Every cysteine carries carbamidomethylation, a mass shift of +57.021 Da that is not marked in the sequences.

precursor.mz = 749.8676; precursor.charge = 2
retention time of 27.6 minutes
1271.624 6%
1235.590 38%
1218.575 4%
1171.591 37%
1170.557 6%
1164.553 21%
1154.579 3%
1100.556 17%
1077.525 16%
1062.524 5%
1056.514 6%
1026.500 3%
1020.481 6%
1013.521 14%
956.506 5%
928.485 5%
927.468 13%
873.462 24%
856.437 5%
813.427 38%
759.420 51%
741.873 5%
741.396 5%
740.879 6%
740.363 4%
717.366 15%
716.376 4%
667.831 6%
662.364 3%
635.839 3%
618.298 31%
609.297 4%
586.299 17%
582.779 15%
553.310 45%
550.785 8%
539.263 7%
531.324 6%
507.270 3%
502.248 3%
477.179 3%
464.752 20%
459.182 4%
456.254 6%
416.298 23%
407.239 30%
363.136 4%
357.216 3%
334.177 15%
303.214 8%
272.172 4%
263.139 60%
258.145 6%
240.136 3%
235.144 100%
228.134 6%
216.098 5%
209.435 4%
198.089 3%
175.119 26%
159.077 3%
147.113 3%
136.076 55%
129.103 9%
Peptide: LNTNENPYPPSPR 0.99
PTMs: none
Mass error: -0.4 ppm
Precursor neutral mass: 1497.721 Da
Order not shown by the fragments: L1-N2, P10-S11
Interpreted peaks: imm Y = 136.076 | y5 = 553.310 | y7 = 813.427 | y1 = 175.119 | y8 = 927.468 | y4 = 456.254 | y9 = 1056.514 | y10 = 1170.557 | b2 = 228.134 | y2 = 272.172 | int NTNE = 459.182 | y6 = 716.376
Probable second peptide in the scan: YVASGM(ox)NPMDLKR (2+, m/z 749.37): b2 = 263.139 | y2 = 303.214 | b3 = 334.177 | y3 = 416.298 | y4 = 531.324 | y5 = 662.364 | y6 = 759.420 | y7 = 873.462 | y9 = 1077.525 | y10 = 1164.553 | y11 = 1235.590

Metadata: The sample is from Burkholderia sp. H5.7(2011). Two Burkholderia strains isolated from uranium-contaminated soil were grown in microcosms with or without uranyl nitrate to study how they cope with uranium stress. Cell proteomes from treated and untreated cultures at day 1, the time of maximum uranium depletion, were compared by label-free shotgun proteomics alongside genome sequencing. Recorded for this sample: strain: SRS-46; genome: SAMN08567954; material: cells; treatment: untreated (no uranium); dose: 0 µM uranium; time: 1 day; medium: 4 M medium with 0.04% yeast extract. Proteins were digested with trypsin. These spectra were measured on Q Exactive.